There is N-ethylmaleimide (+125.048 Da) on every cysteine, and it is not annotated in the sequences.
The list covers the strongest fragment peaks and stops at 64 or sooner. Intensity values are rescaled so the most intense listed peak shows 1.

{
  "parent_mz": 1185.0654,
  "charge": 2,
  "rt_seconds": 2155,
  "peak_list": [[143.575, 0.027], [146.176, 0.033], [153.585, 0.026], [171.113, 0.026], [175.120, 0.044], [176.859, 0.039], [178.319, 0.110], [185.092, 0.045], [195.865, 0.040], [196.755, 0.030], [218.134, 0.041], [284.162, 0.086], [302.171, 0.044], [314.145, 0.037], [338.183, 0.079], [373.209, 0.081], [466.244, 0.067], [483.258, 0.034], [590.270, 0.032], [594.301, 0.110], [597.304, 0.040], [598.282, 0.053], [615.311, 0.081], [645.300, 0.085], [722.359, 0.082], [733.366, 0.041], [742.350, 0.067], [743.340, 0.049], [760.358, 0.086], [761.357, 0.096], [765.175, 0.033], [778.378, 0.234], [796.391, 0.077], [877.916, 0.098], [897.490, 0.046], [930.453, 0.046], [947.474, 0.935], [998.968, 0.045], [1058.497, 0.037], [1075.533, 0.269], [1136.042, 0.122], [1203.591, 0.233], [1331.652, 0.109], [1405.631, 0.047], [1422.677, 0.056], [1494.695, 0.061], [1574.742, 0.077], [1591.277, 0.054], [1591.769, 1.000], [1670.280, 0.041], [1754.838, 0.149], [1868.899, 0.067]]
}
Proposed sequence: TTVAQNYPYQQQPQQQQYR
Probability: 99%
Modified residues: none
Elemental formula: C103H153N31O34
Precursor mass error: -1.4 ppm
Bond coverage: 15 of 18
Neutral mass: 2368.116 Da
Fragment matches: y12 1591.769, y7 947.474, y8 1075.533, b7 778.378, y9 1203.591, y13 1754.838, y4 594.301, y10 1331.652, y13(2+) 877.916, b7-NH3 761.357, b3-H2O 284.162, b7-H2O 760.358, internal PYQQQ 645.300, y5 722.359, b6 615.311, b4 373.209, y2 338.183, y12-NH3 1574.742, y12(2+) 796.391, y14 1868.899, y3 466.244, y11 1494.695, b12 1422.677, b6-NH3 598.282, b12-NH3 1405.631, y7-NH3 930.453, y15(2+) 998.968, b2-H2O 185.092, b3 302.171, y1 175.120, b6-H2O 597.304, y8-NH3 1058.497, internal AQN 314.145, b5-H2O 483.258, internal VA 171.113

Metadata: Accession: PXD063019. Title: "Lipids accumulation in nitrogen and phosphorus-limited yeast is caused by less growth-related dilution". Species listed for the study: Yarrowia lipolytica and Rhodotorula toruloides. Conditions of this sample: strain: IFO0880; material: cells; method: label-free data-dependent acquisition, Orbitrap Fusion Lumos. The peptides result from digestion with trypsin. Fragmentation mode: HCD.